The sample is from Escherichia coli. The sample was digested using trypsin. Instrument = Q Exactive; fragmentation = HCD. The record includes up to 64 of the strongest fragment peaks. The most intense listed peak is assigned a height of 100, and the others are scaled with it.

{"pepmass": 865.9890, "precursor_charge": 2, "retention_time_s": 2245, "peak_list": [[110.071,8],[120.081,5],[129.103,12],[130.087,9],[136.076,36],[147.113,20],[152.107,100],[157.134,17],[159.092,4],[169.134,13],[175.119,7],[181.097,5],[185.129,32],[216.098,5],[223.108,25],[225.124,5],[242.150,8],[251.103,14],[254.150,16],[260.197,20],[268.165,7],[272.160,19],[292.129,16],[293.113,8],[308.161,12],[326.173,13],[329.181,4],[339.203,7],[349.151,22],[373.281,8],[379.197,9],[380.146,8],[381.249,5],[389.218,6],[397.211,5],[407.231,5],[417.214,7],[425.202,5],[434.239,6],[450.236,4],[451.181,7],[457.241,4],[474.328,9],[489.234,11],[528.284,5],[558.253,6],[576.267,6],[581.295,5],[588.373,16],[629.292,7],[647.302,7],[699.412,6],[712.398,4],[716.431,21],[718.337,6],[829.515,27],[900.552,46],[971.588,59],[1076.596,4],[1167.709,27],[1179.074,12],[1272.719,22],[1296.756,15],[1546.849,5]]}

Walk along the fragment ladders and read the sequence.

With m/z 865.9890 and charge 2+, the precursor has a neutral mass of 1729.963 Da.

Series: y; read from: C-terminus; start: water plus a proton (19.018):
y1 147.113: +128.095 = K
y2 260.197: +113.084 = L/I
y3 373.281: +113.084 = L/I
y4 474.328: +101.047 = T
y5 588.373: +114.045 = N
y6 716.431: +128.058 = Q
y7 829.515: +113.084 = L/I
y8 900.552: +71.037 = A
y9 971.588: +71.036 = A
y(n) 1167.709: +196.121 = a mass that would fit P + V
y(n) 1296.756: +129.047 = E
y(n) 1546.849: +250.093 = a mass that would fit S + Y
Subtracting the last y ion from MH+: 184.12 = a mass that would fit A + L/I

Series: b; read from: N-terminus; start: a proton (1.007):
b2 185.129: +184.122 = a mass that would fit A + L/I
b3 272.160: +87.031 = S

From b 272.160, y 1296.756 and the neutral mass: 163.06 = Y

Result: {184.122}SYE{196.121}AALQNTLLK, incomplete where a mass is shown. Any L could be I.

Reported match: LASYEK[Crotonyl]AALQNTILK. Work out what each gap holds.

LA accounts for the 184.122 gap (calc. 184.121).
K[Crotonyl] accounts for the 196.121 gap (calc. 196.121).
Whole peptide: calculated 1729.961 Da, measured 1729.963.

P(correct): 0.99
Assigned peaks:
147.113 → y1
260.197 → y2
373.281 → y3
474.328 → y4
588.373 → y5
716.431 → y6
829.515 → y7
900.552 → y8
971.588 → y9
1167.709 → y10
1296.756 → y11
1546.849 → y13
185.129 → b2
272.160 → b3
129.103 → y1-H2O
130.087 → y1-NH3
254.150 → b3-H2O
417.214 → b4-H2O
157.134 → a2
216.098 → int. NT
223.108 → int. SY-CO
242.150 → int. LQ
251.103 → int. SY
268.165 → int. K[Crotonyl]A
293.113 → int. YE
308.161 → int. EK[Crotonyl]-H2O
326.173 → int. EK[Crotonyl]
329.181 → int. NTI
339.203 → int. K[Crotonyl]AA
379.197 → int. EK[Crotonyl]A-H2O
380.146 → int. SYE
397.211 → int. EK[Crotonyl]A
451.181 → int. ASYE
457.241 → int. LQNT
489.234 → int. YEK[Crotonyl]
576.267 → int. SYEK[Crotonyl]
136.076 → imm. Y